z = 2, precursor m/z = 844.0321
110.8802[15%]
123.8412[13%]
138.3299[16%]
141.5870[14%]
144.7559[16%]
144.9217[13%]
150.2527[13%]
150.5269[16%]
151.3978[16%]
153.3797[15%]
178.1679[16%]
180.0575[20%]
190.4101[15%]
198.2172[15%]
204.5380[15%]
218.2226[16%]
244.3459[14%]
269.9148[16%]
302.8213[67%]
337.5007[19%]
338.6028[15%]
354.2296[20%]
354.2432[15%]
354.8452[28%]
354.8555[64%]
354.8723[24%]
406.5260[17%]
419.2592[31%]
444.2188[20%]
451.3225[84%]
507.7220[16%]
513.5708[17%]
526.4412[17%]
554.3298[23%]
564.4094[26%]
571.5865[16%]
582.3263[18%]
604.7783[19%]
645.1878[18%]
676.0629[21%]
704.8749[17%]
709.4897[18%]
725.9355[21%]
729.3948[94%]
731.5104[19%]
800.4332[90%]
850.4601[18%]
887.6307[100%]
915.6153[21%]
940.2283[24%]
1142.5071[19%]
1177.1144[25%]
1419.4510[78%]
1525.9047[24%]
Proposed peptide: (+304.21)-NYFAPLLLK(+304.21) [near certain]
PTMs: a TMTpro tag on the N-terminus and a TMTpro tag on K9
Monoisotopic mass: 1686.0366 Da
Matched intensity: 32%
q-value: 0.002
Neutral mass: 1686.050 Da
Interpreted peaks: [(419.26, "b1"), (451.32, "y1"), (554.33, "a2"), (564.41, "y2"), (582.33, "b2"), (729.39, "b3"), (800.43, "b4"), (887.63, "y5")]

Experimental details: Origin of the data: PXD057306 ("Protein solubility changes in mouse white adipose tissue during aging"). The sample originates from Mus musculus. Conditions of this sample: run type: fraction series; material: white adipose tissue; fraction: basic pH reverse phase fraction 19. Digestion enzyme: trypsin. Instrument: Q Exactive HF; fragmentation: HCD.